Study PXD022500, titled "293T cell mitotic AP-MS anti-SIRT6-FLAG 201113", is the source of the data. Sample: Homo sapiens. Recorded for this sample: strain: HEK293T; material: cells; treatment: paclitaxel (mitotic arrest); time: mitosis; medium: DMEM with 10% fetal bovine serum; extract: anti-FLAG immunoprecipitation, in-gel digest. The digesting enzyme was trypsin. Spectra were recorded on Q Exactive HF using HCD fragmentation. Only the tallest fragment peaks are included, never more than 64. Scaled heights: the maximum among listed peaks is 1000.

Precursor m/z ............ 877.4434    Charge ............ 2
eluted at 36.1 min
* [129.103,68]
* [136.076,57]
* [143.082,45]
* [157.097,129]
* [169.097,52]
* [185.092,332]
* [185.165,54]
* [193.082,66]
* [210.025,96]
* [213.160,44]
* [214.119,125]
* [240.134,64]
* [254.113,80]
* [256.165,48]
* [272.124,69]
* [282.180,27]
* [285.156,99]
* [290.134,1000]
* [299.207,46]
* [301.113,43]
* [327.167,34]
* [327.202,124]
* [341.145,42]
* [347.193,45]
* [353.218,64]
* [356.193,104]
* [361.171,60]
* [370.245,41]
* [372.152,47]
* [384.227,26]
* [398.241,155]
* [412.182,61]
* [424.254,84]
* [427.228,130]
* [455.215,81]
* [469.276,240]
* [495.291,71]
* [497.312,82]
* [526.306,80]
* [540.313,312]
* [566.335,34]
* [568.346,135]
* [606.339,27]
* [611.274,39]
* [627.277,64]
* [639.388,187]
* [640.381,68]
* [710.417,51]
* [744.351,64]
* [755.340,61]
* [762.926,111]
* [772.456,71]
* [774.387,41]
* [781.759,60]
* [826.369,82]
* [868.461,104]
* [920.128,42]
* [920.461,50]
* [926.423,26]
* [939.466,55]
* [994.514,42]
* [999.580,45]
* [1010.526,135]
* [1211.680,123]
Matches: unknown
Neutral mass: 1752.872 Da